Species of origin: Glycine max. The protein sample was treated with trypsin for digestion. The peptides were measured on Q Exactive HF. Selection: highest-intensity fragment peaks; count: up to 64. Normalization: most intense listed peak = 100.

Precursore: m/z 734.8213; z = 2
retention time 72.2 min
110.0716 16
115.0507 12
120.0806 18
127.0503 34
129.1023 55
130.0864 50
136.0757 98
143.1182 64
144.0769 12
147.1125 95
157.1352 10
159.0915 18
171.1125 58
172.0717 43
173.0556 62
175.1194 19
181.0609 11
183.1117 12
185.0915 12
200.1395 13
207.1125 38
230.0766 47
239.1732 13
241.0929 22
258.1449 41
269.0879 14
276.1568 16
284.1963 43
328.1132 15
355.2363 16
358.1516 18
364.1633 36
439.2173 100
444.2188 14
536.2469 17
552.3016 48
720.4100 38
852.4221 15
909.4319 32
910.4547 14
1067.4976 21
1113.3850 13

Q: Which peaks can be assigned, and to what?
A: 115.05 (internal GG); 129.10 (y1-18); 130.09 (y1-17); 136.08 (immonium Y); 144.08 (internal GN-28); 147.11 (y1); 159.09 (immonium W); 172.07 (internal GN); 173.06 (b2); 230.08 (b3); 258.14 (y2-18); 269.09 (b4-18); 276.16 (y2); 358.15 (internal GNW); 439.22 (y3); 552.30 (y4); 852.42 (y6)

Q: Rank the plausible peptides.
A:
1) GDGGDGTGNWIYEK, probability 0.99

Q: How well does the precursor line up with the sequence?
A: We calculate m/z 734.8206, so the error is +1.0 ppm.

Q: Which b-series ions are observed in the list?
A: b2 and b3.

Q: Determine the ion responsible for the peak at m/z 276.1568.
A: m/z 276.1568 is labelled y2, which refers to the last 2 residues (EK), charge 1+.